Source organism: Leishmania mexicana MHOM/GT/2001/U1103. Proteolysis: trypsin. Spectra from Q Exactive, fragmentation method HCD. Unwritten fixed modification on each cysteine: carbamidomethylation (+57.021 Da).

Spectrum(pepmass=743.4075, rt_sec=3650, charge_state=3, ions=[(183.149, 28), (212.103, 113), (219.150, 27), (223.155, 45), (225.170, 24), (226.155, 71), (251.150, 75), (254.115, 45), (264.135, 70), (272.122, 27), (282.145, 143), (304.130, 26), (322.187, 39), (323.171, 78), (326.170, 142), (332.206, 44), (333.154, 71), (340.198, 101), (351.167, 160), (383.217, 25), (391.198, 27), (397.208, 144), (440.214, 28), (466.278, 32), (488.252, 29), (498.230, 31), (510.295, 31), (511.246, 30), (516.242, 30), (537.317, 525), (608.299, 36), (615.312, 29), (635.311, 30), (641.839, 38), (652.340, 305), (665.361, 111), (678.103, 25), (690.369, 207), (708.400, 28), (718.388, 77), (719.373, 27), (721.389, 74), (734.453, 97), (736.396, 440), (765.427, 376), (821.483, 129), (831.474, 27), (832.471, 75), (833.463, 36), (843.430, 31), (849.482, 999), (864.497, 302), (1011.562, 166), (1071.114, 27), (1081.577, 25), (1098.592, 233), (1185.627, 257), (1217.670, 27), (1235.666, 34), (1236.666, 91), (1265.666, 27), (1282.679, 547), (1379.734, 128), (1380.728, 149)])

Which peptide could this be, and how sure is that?
KPNPLDALPPSSFVLDAYKR
Estimated probability: 0.99

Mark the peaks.
y(3)+ 466.278, y(4)+ 537.317, y(5)+ 652.340, y(6)+ 765.427, y(6)++ 383.217, y(7)+ 864.497, y(8)+ 1011.562, y(9)+ 1098.592, y(10)+ 1185.627, y(11)+ 1282.679, y(11)++ 641.839, y(12)+ 1379.734, y(12)++ 690.369, b(2)+ 226.155, b(3)+ 340.198, b(6)+ 665.361, b(7)+ 736.396, b(8)+ 849.482, y(5)-NH3+ 635.311, y(9)-NH3+ 1081.577, y(11)-NH3+ 1265.666, b(3)-H2O+ 322.187, b(3)-NH3+ 323.171, b(7)-H2O+ 718.388, b(7)-NH3+ 719.373, b(8)-H2O+ 831.474, a(7)+ 708.400, a(8)+ 821.483, int(PN) 212.103, int(PPS-H2O) 264.135, int(PPS) 282.145, int(PLD) 326.170, int(PLDA) 397.208, int(NPLD) 440.214, int(PLDAL) 510.295, int(PPSSF) 516.242, int(PPSSFV) 615.312, y(12)+ 13C 1380.728

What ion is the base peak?
The ion at m/z 849.482 is b(8)+, corresponding to the first 8 residues (KPNPLDAL), charge 1+.

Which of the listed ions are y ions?
y3, y4, y5, y6, y7, y8, y9, y10, y11 and y12.